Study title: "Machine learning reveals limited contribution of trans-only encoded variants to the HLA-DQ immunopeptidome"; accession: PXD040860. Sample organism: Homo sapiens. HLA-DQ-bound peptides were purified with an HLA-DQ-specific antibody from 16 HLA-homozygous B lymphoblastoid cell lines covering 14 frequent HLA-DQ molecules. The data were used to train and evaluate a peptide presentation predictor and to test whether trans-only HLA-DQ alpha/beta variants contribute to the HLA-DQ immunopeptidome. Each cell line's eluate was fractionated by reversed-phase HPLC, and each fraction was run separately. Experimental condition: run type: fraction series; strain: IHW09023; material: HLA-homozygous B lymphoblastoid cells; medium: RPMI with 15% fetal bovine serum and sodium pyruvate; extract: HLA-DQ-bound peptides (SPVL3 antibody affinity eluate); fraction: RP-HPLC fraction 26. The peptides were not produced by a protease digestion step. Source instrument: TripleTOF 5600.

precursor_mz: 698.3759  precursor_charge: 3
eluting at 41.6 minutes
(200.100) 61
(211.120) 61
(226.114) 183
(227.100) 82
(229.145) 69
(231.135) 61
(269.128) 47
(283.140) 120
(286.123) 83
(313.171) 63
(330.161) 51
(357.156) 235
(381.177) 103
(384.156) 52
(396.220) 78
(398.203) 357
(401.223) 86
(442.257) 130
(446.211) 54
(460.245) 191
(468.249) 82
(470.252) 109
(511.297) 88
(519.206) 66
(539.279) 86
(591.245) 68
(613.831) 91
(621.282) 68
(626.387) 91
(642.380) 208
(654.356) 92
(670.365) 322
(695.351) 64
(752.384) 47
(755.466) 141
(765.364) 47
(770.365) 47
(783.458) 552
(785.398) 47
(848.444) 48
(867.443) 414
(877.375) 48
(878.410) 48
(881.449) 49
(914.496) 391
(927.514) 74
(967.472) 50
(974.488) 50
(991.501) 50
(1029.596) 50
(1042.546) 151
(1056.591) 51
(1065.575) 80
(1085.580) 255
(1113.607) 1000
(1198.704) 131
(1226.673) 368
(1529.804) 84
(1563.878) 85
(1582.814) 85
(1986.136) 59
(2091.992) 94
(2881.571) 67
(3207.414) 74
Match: RMATPLLMQALPMGALPQGP
Match confidence: 0.99
Modifications: none
Elemental formula: C92H157N25O24S3
Precursor mass error: +3.0 ppm
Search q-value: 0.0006
From protein: HLA class II histocompatibility antigen gamma chain (CD74, P04233)
Residues: 108-127
Protein's organism: Homo sapiens
Marked peaks: [(398.203, "y4"), (511.297, "y5"), (770.365, "y8"), (867.443, "y9"), (460.245, "b4"), (670.365, "b6"), (783.458, "b7"), (914.496, "b8"), (1042.546, "b9"), (1113.607, "b10"), (1226.673, "b11"), (613.831, "b11++"), (1582.814, "b15"), (848.444, "b16++"), (283.140, "y3-H2O"), (381.177, "y4-NH3"), (539.279, "b5-H2O"), (642.380, "a6"), (755.466, "a7"), (1085.580, "a10"), (200.100, "QA internal"), (226.114, "PQ internal"), (286.123, "PMG internal"), (357.156, "PMGA internal"), (396.220, "LPQG internal"), (654.356, "PLLMQA internal")]